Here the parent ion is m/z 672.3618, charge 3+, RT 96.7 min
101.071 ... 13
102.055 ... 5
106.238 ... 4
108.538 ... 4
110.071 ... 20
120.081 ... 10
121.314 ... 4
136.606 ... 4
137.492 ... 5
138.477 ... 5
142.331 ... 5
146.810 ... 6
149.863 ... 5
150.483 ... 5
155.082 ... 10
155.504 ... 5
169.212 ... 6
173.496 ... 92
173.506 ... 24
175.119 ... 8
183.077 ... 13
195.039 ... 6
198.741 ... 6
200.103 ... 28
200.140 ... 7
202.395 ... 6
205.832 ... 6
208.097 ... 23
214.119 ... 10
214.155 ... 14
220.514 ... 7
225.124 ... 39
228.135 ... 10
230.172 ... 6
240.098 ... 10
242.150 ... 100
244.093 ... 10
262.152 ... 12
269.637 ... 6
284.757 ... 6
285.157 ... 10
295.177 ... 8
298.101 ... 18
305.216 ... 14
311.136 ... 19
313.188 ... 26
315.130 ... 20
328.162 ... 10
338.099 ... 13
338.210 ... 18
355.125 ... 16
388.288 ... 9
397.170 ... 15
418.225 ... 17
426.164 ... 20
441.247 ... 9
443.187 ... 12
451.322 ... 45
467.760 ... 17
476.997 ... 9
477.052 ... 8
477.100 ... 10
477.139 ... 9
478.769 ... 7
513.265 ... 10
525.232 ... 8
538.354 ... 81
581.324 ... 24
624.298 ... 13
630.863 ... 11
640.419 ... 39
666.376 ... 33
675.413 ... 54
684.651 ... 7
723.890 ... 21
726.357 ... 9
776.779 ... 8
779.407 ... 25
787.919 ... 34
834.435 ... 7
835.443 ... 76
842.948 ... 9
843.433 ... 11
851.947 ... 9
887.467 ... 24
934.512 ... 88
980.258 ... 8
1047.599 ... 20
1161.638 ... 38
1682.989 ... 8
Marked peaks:
* 451.322 = y1
* 538.354 = y2
* 675.413 = y3
* 338.210 = y3²⁺
* 835.443 = y4
* 418.225 = y4²⁺
* 934.512 = y5
* 467.760 = y5²⁺
* 1047.599 = y6
* 1161.638 = y7
* 581.324 = y7²⁺
* 630.863 = y8²⁺
* 666.376 = y9²⁺
* 723.890 = y10²⁺
* 787.919 = y11²⁺
* 851.947 = y12²⁺
* 887.467 = y13²⁺
* 242.150 = b2
* 313.188 = b3
* 441.247 = b4
* 779.407 = y11-NH3²⁺
* 842.948 = y12-H2O²⁺
* 843.433 = y12-NH3²⁺
* 225.124 = b2-NH3
* 295.177 = b3-H2O
* 214.155 = a2
* 200.103 = QA internal
* 200.140 = NI-CO internal
* 214.119 = VN internal
* 228.135 = NI internal
* 244.093 = QD internal
* 285.157 = AVN internal
* 315.130 = QDA internal
* 328.162 = QAQ internal
* 443.187 = AQQD internal
* 101.071 = immonium Q
* 110.071 = immonium H
* 305.216 = intact tag
What it could be:
- LQAQQDAVNIVC(cam)HSK(tmtpro): confident
Explained intensity: 63%; Bonds covered: 13 of 14; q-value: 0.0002; From protein: 26S proteasome non-ATPase regulatory subunit 4 (Psmd4, O35226); Position in protein: 26-40; Protein's organism: Mus musculus; Precursor neutral mass: 2014.064 Da; Order not shown by the fragments: L1-Q2

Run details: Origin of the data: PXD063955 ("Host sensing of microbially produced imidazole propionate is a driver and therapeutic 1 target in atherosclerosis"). Taxonomy: Mus musculus. Digest: trypsin. Fragmentation: HCD; instrument: Orbitrap Fusion.